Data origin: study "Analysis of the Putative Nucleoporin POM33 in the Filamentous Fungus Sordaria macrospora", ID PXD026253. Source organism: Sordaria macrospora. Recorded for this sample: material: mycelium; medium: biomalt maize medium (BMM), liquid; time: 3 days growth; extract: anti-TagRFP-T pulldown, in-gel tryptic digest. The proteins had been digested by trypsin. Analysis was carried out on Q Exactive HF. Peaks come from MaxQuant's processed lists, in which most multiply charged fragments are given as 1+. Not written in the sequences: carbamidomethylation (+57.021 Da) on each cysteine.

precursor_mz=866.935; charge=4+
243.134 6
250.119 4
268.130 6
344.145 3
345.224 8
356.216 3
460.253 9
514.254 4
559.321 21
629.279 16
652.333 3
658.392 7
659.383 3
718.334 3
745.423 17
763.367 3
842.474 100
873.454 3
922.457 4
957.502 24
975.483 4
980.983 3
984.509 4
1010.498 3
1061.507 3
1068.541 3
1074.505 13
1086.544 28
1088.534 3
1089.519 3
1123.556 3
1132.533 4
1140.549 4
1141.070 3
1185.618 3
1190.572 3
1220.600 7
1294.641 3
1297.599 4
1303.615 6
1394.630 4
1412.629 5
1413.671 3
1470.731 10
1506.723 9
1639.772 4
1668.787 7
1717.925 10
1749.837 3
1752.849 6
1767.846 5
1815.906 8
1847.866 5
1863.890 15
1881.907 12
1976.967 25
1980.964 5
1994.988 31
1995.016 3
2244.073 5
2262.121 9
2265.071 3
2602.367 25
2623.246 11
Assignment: ELLENAVHDEFDKQVNIPSTVEDPSVVDVAR
Posterior probability: 99%
Other possibilities: none
Modified residues: none
Chemical formula: C150H238N40O54
Monoisotopic mass: 3463.7107 Da
Explained intensity: 71%
Bond coverage: 18 of 30
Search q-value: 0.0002
Protein: Uncharacterized protein (SMACR_06580, A0A8S8ZPQ5)
Precursor neutral mass: 3463.711 Da
Order not shown by the fragments: E1-L2, E4-F11, P18-T20, V29-R31
Peaks accounted for:
243.134 6 b2
250.119 4 ?
268.130 6 ?
344.145 3 VED internal
345.224 8 y3
356.216 3 b3
460.253 9 y4
514.254 4 b13^3
559.321 21 y5
629.279 16 PSTVED internal
652.333 3 b6-18
658.392 7 y6
659.383 3 ?
718.334 3 ?
745.423 17 y7
763.367 3 ?
842.474 100 y8
873.454 3 ?
922.457 4 ?
957.502 24 y9
975.483 4 ?
980.983 3 ?
984.509 4 ?
1010.498 3 ?
1061.507 3 ?
1068.541 3 y10-18
1074.505 13 ?
1086.544 28 y10
1088.534 3 ?
1089.519 3 ?
1123.556 3 ?
1132.533 4 b10-18
1140.549 4 b20^2
1141.070 3 ?
1185.618 3 y11
1190.572 3 ?
1220.600 7 ?
1294.641 3 ?
1297.599 4 b11
1303.615 6 b23-17^2
1394.630 4 b12-18
1412.629 5 b12
1413.671 3 ?
1470.731 10 y14
1506.723 9 ?
1639.772 4 ?
1668.787 7 b14
1717.925 10 ?
1749.837 3 b15-18
1752.849 6 ?
1767.846 5 b15
1815.906 8 ?
1847.866 5 ?
1863.890 15 b16-18
1881.907 12 b16
1976.967 25 b17-18
1980.964 5 ?
1994.988 31 b17
1995.016 3 ?
2244.073 5 ?
2262.121 9 b20-18
2265.071 3 ?
2602.367 25 ?
2623.246 11 b23